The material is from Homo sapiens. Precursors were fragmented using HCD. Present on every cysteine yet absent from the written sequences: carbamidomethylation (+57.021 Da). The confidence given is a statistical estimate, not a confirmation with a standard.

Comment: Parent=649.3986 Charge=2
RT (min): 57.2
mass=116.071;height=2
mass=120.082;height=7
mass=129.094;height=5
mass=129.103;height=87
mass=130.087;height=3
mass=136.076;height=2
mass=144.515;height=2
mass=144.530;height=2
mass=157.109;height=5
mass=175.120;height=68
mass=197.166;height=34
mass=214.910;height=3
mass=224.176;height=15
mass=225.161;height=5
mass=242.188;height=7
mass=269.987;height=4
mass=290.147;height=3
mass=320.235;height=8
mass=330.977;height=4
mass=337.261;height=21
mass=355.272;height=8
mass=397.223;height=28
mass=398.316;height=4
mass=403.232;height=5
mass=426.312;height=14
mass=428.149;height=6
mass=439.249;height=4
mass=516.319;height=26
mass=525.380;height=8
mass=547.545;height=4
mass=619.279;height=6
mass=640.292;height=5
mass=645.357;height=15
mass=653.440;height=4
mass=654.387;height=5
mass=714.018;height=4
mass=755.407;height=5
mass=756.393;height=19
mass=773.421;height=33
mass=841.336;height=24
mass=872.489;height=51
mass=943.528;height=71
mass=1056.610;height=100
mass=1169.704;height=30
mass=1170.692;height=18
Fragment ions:
- y1 +R, 175.120
- y2 +D, 290.147
- y3 +L, 403.232
- y4 +L, 516.319
- y5 +E, 645.357
- y6 +Q, 773.421
- y7 +V, 872.489
- y8 +A, 943.528
- y9 +L, 1056.610
- y10 +L, 1169.704
- b2 +KL, 242.188
- b3 +L, 355.272
- b4 +A, 426.312
- b5 +V, 525.380
- b6 +Q, 653.440
- y1-H2O, 157.109
- y6-H2O, 755.407
- y6-NH3, 756.393
- b2-H2O, 224.176
- b2-NH3, 225.161
- b3-H2O, 337.261
- a4, 398.316
Top candidate: KLLAVQELLDR
Reliability: 99%
Modified residues: none; Molecular formula: C58H104N16O17; Precursor error: +4.7 ppm; Share of listed intensity explained: 66%; Protein match: Endonuclease/exonuclease/phosphatase family domain-containing protein 1 (EEPD1, Q7L9B9); Species: Homo sapiens; Stretches of unproven order: none